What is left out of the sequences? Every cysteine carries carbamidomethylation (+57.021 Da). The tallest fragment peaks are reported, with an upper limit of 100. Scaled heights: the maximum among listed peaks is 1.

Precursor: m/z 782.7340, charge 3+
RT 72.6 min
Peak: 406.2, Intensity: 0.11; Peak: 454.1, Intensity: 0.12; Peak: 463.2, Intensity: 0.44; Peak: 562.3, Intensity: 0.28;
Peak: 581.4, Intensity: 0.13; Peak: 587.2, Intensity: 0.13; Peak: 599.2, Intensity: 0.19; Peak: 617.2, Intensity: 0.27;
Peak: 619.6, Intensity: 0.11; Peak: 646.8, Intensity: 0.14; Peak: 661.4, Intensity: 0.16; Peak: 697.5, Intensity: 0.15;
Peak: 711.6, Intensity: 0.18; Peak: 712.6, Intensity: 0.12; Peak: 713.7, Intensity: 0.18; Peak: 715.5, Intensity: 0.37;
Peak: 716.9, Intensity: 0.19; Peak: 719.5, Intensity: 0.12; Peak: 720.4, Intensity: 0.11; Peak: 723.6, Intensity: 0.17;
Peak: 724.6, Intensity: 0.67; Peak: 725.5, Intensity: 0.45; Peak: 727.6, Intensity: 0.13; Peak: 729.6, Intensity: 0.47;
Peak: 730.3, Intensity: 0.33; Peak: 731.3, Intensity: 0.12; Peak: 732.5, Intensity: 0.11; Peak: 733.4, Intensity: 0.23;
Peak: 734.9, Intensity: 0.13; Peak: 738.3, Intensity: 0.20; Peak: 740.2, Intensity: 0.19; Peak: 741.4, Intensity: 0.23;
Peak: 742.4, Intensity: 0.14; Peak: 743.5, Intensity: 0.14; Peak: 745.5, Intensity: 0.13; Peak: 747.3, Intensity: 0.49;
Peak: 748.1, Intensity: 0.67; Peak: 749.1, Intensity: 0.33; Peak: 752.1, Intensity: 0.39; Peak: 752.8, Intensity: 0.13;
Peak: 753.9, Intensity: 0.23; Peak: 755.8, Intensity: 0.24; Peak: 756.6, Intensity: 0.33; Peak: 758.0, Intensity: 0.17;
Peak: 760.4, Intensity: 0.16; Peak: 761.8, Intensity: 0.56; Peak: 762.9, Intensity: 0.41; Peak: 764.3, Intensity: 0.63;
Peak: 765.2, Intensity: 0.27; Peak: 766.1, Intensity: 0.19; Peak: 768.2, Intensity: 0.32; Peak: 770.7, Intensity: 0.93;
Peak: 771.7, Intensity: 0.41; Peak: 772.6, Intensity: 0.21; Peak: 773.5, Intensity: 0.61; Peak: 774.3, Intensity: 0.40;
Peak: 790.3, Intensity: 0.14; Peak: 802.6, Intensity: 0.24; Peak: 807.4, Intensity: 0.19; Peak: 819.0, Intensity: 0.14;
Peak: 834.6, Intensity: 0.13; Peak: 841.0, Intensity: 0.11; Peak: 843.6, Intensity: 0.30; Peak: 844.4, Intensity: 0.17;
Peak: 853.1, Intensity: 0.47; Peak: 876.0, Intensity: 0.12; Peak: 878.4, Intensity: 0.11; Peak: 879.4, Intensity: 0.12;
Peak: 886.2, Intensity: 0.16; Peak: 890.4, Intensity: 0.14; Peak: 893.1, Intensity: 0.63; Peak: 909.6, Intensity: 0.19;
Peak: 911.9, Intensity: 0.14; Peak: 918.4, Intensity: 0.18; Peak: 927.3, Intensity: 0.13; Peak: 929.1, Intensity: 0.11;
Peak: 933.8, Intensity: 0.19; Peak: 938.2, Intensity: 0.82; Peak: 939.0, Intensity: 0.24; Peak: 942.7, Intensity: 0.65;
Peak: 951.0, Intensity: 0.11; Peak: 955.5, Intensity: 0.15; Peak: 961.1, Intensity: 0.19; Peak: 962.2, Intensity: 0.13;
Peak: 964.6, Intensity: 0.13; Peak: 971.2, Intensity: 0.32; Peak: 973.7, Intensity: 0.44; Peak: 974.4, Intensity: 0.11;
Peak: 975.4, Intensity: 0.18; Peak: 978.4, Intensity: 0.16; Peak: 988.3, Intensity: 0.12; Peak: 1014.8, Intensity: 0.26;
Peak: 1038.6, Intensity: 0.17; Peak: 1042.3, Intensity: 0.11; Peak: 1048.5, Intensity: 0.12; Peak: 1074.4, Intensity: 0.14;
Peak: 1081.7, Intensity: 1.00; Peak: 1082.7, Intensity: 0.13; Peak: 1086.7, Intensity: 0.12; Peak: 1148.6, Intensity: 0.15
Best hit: ALSEAGLTTESLHFVEVVGSGSR
Estimated probability: 0.99
Close rivals: n/a
Modifications: none
Chemical formula: C101H164N28O36
Calculated monoisotopic mass: 2345.1863 Da
Matched intensity: 30%
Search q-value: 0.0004
Precursor neutral mass: 2345.180 Da
What each peak is:
- 406.2: y4
- 463.2: y5
- 562.3: y6
- 587.2: y11++ or b12++
- 661.4: y7
- 729.6: b14++
- 752.1: y14++
- 790.3: y8
- 802.6: y15++
- 843.6: b16++
- 853.1: y16++
- 893.1: b17++
- 909.6: y17++
- 938.2: y18++
- 942.7: b18++
- 955.5: b10-H2O
- 971.2: b19++
- 973.7: y19++
- 1014.8: b20++
- 1081.7: y21++
- 1086.7: b22++

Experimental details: Proteolytic enzyme: trypsin. Precursors were fragmented using CID. Expect fragment mass errors of up to 0.5 m/z.